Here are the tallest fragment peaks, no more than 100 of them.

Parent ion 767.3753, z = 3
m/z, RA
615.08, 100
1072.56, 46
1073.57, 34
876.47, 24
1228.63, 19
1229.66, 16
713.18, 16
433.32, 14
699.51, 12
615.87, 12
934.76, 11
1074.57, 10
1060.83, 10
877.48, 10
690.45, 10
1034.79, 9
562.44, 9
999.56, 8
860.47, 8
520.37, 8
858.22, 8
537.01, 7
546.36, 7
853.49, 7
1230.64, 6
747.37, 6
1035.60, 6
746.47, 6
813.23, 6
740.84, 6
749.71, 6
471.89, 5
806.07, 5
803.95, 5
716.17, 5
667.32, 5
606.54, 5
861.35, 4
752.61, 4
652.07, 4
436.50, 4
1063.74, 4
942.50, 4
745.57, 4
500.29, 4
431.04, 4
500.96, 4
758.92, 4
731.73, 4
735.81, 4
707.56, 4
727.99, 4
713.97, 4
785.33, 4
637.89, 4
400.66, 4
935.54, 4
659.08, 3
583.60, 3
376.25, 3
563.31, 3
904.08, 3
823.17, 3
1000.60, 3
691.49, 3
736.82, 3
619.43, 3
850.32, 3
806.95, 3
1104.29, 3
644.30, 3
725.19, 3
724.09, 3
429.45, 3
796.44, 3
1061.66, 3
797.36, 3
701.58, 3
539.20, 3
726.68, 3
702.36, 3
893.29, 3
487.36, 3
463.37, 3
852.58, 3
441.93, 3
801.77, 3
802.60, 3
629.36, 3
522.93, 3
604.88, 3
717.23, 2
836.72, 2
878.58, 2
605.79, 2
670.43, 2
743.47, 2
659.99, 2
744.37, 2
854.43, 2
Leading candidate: [TMT6plex]-VDGQSC[Carbamidomethyl]PVPMM[Oxidation]YQEGK[TMT6plex] - 75% or [TMT6plex]-VDGQSC[Carbamidomethyl]PVPM[Oxidation]MYQEGK[TMT6plex] - 20%
The doubt is over which residue is modified.
Species: Mus musculus
Measured neutral mass: 2299.104 Da
Matched peaks (first sequence): 615.08 y8++, 1072.56 b8, 1073.57 b8 iso1, 876.47 b6, 1228.63 y8, 1229.66 y8 iso1, 713.18 y10++, 433.32 y2, 934.76 b14++, 877.48 b6 iso1, 690.45 y4, 562.44 y3, 853.49 y5, 376.25 y1, 563.31 y3 iso1, 691.49 y4 iso1, 629.36 b4, 854.43 y5 iso1

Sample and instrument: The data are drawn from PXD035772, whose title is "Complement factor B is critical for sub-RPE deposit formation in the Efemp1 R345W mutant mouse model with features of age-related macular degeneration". Taxon: Mus musculus. Protein digestion was performed with trypsin. Mass spectrometer: Orbitrap Fusion Lumos. Fragmentation method: CID. Fragments were measured at unit resolution, so match them within 0.5 m/z.